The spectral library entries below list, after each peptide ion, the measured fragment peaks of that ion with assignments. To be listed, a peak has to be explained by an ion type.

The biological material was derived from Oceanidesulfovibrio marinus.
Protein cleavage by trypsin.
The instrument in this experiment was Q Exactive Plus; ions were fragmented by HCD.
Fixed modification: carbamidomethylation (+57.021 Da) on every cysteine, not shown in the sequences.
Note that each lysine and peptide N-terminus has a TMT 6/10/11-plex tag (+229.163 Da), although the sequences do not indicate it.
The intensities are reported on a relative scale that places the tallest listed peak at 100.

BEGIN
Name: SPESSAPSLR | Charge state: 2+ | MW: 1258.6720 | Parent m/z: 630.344
          m/z интенсивность     отнесение
      112.087             5     imm. R-17
      157.108             4         y1-18
      158.092            12         y1-17
      175.119            81            y1
      230.170            79     whole tag
      271.176             8         y2-17
      288.202             7            y2
      289.207            27            a1
      317.201           100            b1
      455.260            27         y4-17
      472.246             5          y9^2
      472.285             9            y4
      543.293            16            b3
      621.339            32     prec-18^2
      717.379            22            y7
      760.401             5            a6
      770.387             4         b6-18
      788.398            35            b6
      846.429             5            y8
      943.483            74            y9
      972.480            11            b8
     1057.571             4            a9
     1085.562             8            b9
END
Estimated probability: 99%

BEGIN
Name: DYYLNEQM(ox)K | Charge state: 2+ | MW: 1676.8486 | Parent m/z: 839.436
          m/z интенсивность     отнесение
      136.075             1        imm. Y
      230.170            17     whole tag
      317.201             1            a1
      345.197            11            b1
      376.275             8            y1
      459.313             2         y2-64
      480.266             2            a2
      508.260             6            b2
      587.367             3         y3-64
      643.328             2            a3
      651.370             2            y3
      671.323             6            b3
      716.415             2         y4-64
      784.413             3            b4
      807.432           100     prec-64^2
      830.454             4         y5-64
      830.921             4     prec-17^2
      894.452             2            y5
      898.452             2            b5
      943.540             2         y6-64
     1007.540             1            y6
     1027.491             3            b6
     1106.603             1         y7-64
     1127.551             1            a7
     1155.551             2            b7
     1269.665             2         y8-64
END
Estimated probability: 99%

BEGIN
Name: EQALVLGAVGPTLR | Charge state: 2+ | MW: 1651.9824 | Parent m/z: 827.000
          m/z интенсивность     отнесение
      175.119            73            y1
      230.170           100     whole tag
      331.217            20            a1
      359.212            71            b1
      459.275            10            a2
      469.275            12         y4-17
      487.270            42            b2
      526.298            22         y5-17
      530.311            12            a3
      543.323            22            y5
      558.307            47            b3
      642.394            11            y6
      671.391            57            b4
      770.456            86            b5
      817.997            14     prec-18^2
      818.492            23   prec-18^2+i
      883.539            70            b6
      940.565            12            b7
      982.603            28           y10
     1011.602            21            b8
     1095.686            19           y11
     1110.671            23            b9
     1166.724            19           y12
     1294.781            19           y13
END
Estimated probability: 99%

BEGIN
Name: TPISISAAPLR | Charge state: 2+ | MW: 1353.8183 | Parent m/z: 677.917
          m/z интенсивность     отнесение
      158.093             3         y1-17
      175.119            33            y1
      230.170           100     whole tag
      303.222            26            a1
      331.217            76            b1
      368.229            21         y3-17
      385.255             6            y3
      439.270             3         y4-17
      541.358             4            b3
      614.364             6            y6
      628.387             5            b4
      668.913            19     prec-18^2
      741.472             3            b5
      814.480             8            y8
      899.540             6            b7
      970.576            15            b8
     1024.614            64           y10
END
Estimated probability: 99%